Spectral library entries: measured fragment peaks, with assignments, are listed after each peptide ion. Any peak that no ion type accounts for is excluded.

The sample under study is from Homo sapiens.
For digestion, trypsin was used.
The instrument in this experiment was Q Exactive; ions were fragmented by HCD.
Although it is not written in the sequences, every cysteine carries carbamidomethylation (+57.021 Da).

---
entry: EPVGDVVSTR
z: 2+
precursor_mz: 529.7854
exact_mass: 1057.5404
MZ: [733.3920,175.1211,462.2755,561.3428,363.2044,209.0952,84.0454,272.1282,480.2147,102.0565,74.0612,832.4698,676.3637]
int: [999,699,646,606,584,580,503,433,413,387,368,330,321]
assignment: ["y7","y1","y4","y5","y3","b2-H2O","E-H2O immonium","internal VGD","b5-H2O","a1","T immonium","y8","y6"]
Confidence: 99%

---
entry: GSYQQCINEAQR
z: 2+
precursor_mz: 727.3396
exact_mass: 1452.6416
MZ: [136.0773,890.4255,1018.4854,617.3065,292.1303,730.3936,374.2208,290.1173,175.1211,1001.4561,564.7690,1129.5243,1146.5496,503.2618,101.0722,303.1808,436.1909,257.1277,308.1297,418.1780,600.2878,564.2424]
int: [999,765,680,567,333,320,254,241,235,201,195,183,161,156,130,122,94,74,72,72,66,65]
assignment: ["Y immonium","y7","y8","y5","internal YQ","y6","y3","b3-H2O","y1","y8-NH3","y9-H2O 2+","y9-NH3","y9","y4","Q immonium","y2","b4","internal QQ","b3","b4-H2O","y5-NH3","b5"]
Confidence: 99%

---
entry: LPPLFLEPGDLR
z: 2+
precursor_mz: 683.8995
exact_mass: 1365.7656
MZ: [1156.6552,627.3556,288.2060,183.1513,211.1465,946.5103,557.3093,799.4389,308.1996,686.3518,1059.6057,578.8284,568.3521,697.3991,421.2832,175.1207,455.2670,358.2192,810.4785,212.1473,600.3453,393.2874,471.3033]
int: [999,896,611,547,381,281,264,168,141,127,111,85,67,62,59,44,41,40,36,36,36,23,21]
assignment: ["y10","y11 2+","y2","a2","b2","y8","y5","y7","b3","y6","y9","y10 2+","b5","internal PPLFLE","b4","y1","internal PPLF","internal PLF","b7","b2 13C","internal PLFLE","a4","internal PLFL"]
Confidence: 99%

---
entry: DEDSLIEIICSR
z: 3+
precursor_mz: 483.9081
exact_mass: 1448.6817
MZ: [535.2720,422.1841,777.4059,648.3567,175.1210,102.0562,429.1328,542.2139,245.0779,268.1412,560.2311,759.3921,217.0851,447.1376,262.1531]
int: [999,874,506,454,381,333,281,240,219,208,205,193,174,145,142]
assignment: ["y4","y3","y6","y5","y1","E immonium","b4-H2O","b5-H2O","b2","y4 2+","b5","y6-H2O","a2","b4","y2"]
Confidence: 99%